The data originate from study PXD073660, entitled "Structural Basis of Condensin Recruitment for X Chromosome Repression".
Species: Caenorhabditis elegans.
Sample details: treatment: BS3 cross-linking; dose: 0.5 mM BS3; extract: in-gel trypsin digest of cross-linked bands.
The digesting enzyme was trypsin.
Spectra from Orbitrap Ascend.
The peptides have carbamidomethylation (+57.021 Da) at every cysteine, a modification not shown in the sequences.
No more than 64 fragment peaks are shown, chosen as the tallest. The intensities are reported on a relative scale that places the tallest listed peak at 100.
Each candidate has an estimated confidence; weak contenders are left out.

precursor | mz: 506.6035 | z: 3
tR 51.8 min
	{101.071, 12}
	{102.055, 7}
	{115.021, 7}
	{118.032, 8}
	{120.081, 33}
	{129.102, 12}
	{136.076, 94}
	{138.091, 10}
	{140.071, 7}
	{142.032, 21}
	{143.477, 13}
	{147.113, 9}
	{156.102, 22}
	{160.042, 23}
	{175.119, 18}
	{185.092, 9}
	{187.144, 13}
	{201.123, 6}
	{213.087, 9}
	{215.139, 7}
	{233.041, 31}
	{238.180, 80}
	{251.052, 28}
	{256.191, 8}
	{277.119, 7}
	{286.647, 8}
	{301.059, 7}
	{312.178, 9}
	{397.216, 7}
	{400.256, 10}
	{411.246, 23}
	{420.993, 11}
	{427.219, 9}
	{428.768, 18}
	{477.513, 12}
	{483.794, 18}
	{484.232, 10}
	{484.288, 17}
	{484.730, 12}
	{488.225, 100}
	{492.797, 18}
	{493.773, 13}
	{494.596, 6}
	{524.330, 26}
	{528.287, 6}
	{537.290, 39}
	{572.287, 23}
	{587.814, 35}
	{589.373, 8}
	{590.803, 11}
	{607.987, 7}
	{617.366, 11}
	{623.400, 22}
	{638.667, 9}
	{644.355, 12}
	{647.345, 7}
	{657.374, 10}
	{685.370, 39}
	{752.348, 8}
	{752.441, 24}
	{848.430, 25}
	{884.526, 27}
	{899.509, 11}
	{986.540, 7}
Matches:
#1 ETLTSSFEVIVHR (99%)
Modified residues: none | Calculated monoisotopic mass: 1516.7886 Da | Precursor mass error: +0.1 ppm | Share of listed intensity explained: 26% | Backbone bonds with an ion: 11 of 12 | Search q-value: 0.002 | Protein match: Zinc finger protein sdc-3 (sdc-3, P34706) | Protein's organism: Caenorhabditis elegans | Cleavage: one end was not made by the enzyme | Order not shown by the fragments: E1-T2
Peaks accounted for: a1 at 102.055 | imm. F at 120.081 | y1 at 175.119 | b2-H2O at 213.087 | y2 at 312.178 | y3 at 411.246 | b4-H2O at 427.219 | y8^2 at 493.773 | y4 at 524.330 | y9-H2O^2 at 528.287 | y9^2 at 537.290 | y10^2 at 587.814 | y5 at 623.400 | y11^2 at 644.355 | y6 at 752.441 | y7 at 899.509 | y8 at 986.540